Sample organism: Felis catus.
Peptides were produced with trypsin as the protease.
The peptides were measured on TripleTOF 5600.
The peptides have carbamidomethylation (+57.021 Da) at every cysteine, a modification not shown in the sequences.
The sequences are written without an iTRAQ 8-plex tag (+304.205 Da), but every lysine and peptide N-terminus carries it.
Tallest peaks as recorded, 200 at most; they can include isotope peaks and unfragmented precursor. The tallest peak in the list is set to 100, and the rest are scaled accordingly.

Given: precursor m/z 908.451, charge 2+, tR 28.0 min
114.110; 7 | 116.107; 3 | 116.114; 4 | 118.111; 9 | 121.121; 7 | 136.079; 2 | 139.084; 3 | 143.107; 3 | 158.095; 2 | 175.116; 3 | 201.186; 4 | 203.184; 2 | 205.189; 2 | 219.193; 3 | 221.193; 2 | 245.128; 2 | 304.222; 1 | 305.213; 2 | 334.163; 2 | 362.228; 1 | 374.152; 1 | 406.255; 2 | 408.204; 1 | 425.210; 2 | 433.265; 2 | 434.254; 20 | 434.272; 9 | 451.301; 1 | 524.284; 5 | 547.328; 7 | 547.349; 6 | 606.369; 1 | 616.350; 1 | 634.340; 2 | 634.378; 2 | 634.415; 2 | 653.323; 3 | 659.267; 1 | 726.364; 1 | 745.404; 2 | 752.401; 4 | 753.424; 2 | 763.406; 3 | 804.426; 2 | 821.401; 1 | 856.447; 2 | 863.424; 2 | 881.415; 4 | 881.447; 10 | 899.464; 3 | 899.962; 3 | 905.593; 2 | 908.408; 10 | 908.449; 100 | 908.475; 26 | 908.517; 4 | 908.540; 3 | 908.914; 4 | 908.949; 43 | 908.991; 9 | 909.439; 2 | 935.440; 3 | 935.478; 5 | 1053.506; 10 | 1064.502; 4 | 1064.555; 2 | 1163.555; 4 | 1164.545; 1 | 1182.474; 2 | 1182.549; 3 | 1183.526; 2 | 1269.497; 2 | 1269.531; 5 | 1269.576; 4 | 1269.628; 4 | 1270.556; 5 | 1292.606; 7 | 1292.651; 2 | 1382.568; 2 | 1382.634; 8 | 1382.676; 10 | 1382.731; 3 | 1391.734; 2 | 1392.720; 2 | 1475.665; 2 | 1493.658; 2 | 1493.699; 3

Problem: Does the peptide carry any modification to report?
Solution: None.

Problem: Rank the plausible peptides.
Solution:
1. EISEGDEVEVYSR (confident)

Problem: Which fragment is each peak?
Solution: 114.110 tag reporter, 116.107 tag reporter, 116.114 tag reporter, 118.111 tag reporter, 121.121 tag reporter, 136.079 imm Y, 158.095 y1-NH3, 175.116 y1, 245.128 y2-NH3, 305.213 tag ion, 406.255 a1, 425.210 y3, 434.254 b1, 524.284 y4, 547.349 b2, 606.369 a3, 616.350 b3-H2O, 634.378 b3, 653.323 y5, 745.404 b4-H2O, 752.401 y6, 763.406 b4, 863.424 y7-H2O, 881.447 y7, 908.449 precursor++, 935.478 b6, 1064.502 b7, 1163.555 b8, 1182.549 y10, 1269.576 y11, 1292.606 b9, 1382.634 y12